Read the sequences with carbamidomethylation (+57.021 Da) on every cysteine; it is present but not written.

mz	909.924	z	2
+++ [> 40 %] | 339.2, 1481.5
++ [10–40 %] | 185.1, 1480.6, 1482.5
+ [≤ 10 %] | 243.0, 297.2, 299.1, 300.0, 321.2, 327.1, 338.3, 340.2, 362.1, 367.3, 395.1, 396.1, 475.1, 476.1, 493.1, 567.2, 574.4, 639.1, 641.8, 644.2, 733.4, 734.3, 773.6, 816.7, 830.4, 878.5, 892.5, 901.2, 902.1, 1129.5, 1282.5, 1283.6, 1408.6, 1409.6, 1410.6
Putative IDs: no peptide assigned

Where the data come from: The biological material was derived from Homo sapiens. Mass spectrometer: Orbitrap Fusion. Fragment tolerance: 0.5 m/z.